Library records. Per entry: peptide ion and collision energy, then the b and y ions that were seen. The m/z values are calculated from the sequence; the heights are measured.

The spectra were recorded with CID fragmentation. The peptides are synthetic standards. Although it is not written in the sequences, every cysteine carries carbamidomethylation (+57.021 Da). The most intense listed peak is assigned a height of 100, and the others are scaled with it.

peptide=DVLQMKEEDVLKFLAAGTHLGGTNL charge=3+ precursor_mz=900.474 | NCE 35
328.187	6	b3
456.245	9	b4
461.235	12	y5
544.750	3	b9²⁺
574.320	18	y6
587.286	15	b5
594.284	6	b10²⁺
636.341	3	y13²⁺
650.826	6	b11²⁺
700.388	18	y14²⁺
711.378	24	y7
714.874	15	b12²⁺
715.381	12	b6
756.930	6	y15²⁺
788.408	41	b13²⁺
806.464	32	y16²⁺
812.426	38	y8
844.423	18	b7
844.950	29	b14²⁺
863.978	18	y17²⁺
869.448	97	y9
880.469	38	b15²⁺
915.987	26	b16²⁺
928.499	9	y18²⁺
940.485	82	y10
944.498	12	b17²⁺
973.466	26	b8
993.021	9	y19²⁺
995.022	26	b18²⁺
1011.522	100	y11
1057.068	9	y20²⁺
1063.551	53	b19²⁺
1088.493	41	b9
1120.093	91	b20²⁺
1122.588	26	y21²⁺
1124.606	41	y12
1148.604	50	b21²⁺
1177.115	29	b22²⁺
1186.618	6	y22²⁺
1187.561	41	b10
1227.639	44	b23²⁺
1243.160	9	y23²⁺
1271.674	50	y13
1284.660	15	b24²⁺
1300.645	68	b11
1399.769	6	y14
1428.740	9	b12

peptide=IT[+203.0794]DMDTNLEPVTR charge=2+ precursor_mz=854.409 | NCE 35
276.167	2	y2
472.288	100	y4
601.330	34	y5
645.803	5	y11²⁺
714.414	11	y6
779.313	2	b5
797.867	3	y12²⁺
828.457	10	y7
929.505	11	y8
1044.532	8	y9
1107.487	3	b8
1175.573	3	y10
1236.530	8	b9
1290.599	6	y11
1432.651	1	b11

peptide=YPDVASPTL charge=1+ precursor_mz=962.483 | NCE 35
330.202	22	y3
376.150	16	b3
417.234	19	y4
475.219	30	b4
488.271	10	y5
546.256	39	b5
587.340	27	y6
633.288	100	b6
702.367	4	y7
730.341	6	b7
799.420	10	y8
831.388	30	b8

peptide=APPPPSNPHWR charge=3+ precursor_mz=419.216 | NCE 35
169.097	10	b2
266.150	2	b3
363.203	35	b4
495.749	11	y8²⁺
544.275	100	y9²⁺

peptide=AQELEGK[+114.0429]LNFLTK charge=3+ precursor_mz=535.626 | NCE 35
200.103	9	b2
248.160	3	y2
329.146	4	b3
361.245	3	y3
368.224	1	y6²⁺
435.719	2	b7²⁺
442.230	2	b4
489.293	3	y7²⁺
492.261	4	b8²⁺
508.313	4	y4
517.803	20	y8²⁺
571.272	4	b5
582.325	5	y9²⁺
622.356	11	y5
638.867	13	y10²⁺
679.359	1	b11²⁺
703.388	100	y11²⁺
729.883	1	b12²⁺
735.440	12	y6
767.417	1	y12²⁺
870.432	1	b7

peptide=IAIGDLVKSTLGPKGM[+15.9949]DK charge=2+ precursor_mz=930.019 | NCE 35
466.197	12	y4
470.261	18	b5
583.345	12	b6
682.413	24	b7
691.344	18	y6
695.392	18	y13²⁺
748.366	47	y7
752.906	6	y14²⁺
781.416	18	y15²⁺
799.453	6	b16²⁺
810.508	12	b8
837.958	29	y16²⁺
856.966	100	b17²⁺
861.450	18	y8
873.477	18	y17²⁺
897.540	59	b9
962.498	18	y9
998.588	12	b10
1049.530	53	y10
1111.672	29	b11
1168.694	12	b12
1177.625	53	y11
1276.693	18	y12
1389.777	12	y13
1393.841	18	b14

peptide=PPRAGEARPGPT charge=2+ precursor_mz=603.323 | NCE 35
195.113	2	b2
217.118	18	y2
274.140	2	y3
299.669	2	y6²⁺
340.180	1	b7²⁺
351.214	6	b3
371.193	29	y4
418.230	51	b8²⁺
422.251	4	b4
466.757	4	b9²⁺
479.272	41	b5
495.267	15	b10²⁺
506.270	62	y10²⁺
527.294	4	y5
543.794	100	b11²⁺
554.797	70	y11²⁺
598.331	28	y6
608.315	11	b6
679.352	1	b7
727.373	7	y7
784.395	11	y8
835.453	14	b8
855.432	26	y9
989.528	8	b10
1011.533	4	y10